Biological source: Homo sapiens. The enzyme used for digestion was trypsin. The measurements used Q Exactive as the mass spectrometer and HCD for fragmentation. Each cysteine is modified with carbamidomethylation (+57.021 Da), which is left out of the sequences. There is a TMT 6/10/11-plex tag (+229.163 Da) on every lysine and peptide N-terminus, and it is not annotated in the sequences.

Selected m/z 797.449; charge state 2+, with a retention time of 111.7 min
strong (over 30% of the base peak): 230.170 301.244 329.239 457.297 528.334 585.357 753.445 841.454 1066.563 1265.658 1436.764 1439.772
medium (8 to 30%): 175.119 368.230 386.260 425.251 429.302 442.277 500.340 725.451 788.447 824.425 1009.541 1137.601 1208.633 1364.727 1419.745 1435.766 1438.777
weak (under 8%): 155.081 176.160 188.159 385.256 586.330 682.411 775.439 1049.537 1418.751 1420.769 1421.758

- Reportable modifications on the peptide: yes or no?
  No reportable modification.

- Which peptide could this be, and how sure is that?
  VGAAGPAPGTGSGPLR
Assignment confidence: 99%

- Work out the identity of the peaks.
  int(GP) (155.081); y1 (175.119); cleaved tag (230.170); a1 (301.244); b1 (329.239); y3-NH3 (368.230); y3 (385.256); b2 (386.260); y4-NH3 (425.251); a3 (429.302); y4 (442.277); b3 (457.297); a4 (500.340); b4 (528.334); b5 (585.357); y6 (586.330); b6 (682.411); a7 (725.451); b7 (753.445); precursor-H2O++ (788.447); y9-NH3 (824.425); y9 (841.454); y11 (1009.541); y12-NH3 (1049.537); y12 (1066.563); y13 (1137.601); y14 (1208.633); y15 (1265.658)

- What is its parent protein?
  E3 ubiquitin-protein ligase HECTD3 (HECTD3, Q5T447), residues 75 to 90.

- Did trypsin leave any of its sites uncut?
  The peptide contains none.

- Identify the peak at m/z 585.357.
  It is b5 at m/z 585.357: the first 5 residues (VGAAG), charge 1+.

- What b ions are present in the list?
  b1, b2, b3, b4, b5, b6 and b7.